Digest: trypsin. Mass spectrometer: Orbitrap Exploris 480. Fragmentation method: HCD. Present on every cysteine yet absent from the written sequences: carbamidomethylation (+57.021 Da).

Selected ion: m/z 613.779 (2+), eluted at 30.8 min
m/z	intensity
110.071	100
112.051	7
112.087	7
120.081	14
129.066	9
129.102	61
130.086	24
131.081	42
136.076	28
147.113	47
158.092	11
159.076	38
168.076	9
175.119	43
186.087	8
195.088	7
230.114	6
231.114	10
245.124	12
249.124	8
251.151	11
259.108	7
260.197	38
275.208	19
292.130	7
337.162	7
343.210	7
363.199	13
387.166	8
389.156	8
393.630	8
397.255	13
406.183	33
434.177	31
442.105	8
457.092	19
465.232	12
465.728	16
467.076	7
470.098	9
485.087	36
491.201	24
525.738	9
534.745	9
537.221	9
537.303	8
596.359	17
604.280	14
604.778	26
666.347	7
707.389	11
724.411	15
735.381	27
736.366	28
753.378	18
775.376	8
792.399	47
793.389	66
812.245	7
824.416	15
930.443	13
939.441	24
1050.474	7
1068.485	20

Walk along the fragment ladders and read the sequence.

Charge 2+ and m/z 613.779 put the neutral mass of the precursor at 1225.543 Da.

From the C-terminus, the y series, with water plus one proton (19.018) as its origin:
y1 147.113: +128.095 = K
y2 275.208: +128.095 = K
y4 537.303: +262.095 = possibly D + F, or M + M (order not shown)
y5 666.347: +129.044 = E
y6 753.378: +87.031 = S
y7 824.416: +71.038 = A
y8 939.441: +115.025 = D
y9 1068.485: +129.044 = E
Difference between MH+ and the last y ion: 158.07 = possibly A + S, or G + T (order not shown)

So far the sequence reads <158.07>EDASE<262.095>KK, with masses in place of the unread parts.

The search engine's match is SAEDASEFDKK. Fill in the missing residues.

Gap 158.07 -> SA (158.069)
Gap 262.095 -> FD (262.095)
Calculated mass 1225.546 Da; observed 1225.543 Da.

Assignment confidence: 99%
Labelled peaks: Imm-F at 120.081, y1-H2O at 129.102, y1-NH3 at 130.086, a2 at 131.081, y1 at 147.113, b2 at 159.076, y2 at 275.208, y9-H2O^2 at 525.738, y9^2 at 534.745, y4 at 537.303, p-H2O^2 at 604.778, y5 at 666.347, y6 at 753.378, y7 at 824.416, y8 at 939.441, y9-H2O at 1050.474, y9 at 1068.485